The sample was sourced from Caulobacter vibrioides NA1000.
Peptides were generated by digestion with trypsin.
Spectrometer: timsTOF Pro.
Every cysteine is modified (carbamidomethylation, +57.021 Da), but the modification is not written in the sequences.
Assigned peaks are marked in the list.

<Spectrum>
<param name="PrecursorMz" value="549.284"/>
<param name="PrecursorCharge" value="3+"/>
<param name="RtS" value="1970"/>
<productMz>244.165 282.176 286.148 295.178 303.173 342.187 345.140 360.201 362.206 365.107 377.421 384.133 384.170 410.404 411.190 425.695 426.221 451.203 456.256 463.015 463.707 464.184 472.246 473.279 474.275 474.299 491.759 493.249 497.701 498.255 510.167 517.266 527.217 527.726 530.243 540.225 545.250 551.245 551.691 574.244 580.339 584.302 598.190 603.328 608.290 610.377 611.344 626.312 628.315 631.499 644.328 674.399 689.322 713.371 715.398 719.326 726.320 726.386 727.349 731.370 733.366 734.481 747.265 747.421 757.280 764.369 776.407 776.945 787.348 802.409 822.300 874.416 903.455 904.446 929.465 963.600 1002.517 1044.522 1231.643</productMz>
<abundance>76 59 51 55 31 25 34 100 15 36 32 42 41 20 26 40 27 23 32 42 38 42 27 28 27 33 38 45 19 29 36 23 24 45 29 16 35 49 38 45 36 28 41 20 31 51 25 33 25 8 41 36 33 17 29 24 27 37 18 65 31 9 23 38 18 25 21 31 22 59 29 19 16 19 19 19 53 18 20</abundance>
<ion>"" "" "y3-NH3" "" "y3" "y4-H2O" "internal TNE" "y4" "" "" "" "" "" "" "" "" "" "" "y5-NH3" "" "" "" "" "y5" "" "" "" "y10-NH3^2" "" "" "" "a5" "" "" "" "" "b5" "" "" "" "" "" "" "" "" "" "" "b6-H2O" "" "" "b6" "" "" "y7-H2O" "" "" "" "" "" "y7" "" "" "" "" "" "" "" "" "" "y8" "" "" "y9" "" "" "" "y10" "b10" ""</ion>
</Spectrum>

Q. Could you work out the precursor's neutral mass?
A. 1644.830 Da = 3 × (m/z − 1.00728).

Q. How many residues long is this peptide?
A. Residues: 16.

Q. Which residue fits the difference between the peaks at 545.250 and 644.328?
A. gap=99.078; residue=valine (V); residue mass=99.068

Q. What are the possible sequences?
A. TVTNEVVTAEELGGAR
Match probability: 99%

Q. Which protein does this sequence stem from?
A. Propionyl-CoA carboxylase beta chain (CCNA_02054, A0A0H3CB02), residues 200 to 215.

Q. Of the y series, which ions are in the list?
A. y3, y4, y5, y7, y8, y9 and y10.

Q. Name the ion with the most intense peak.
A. m/z 360.201 corresponds to y4, i.e. the last 4 residues (GGAR), charge 1+.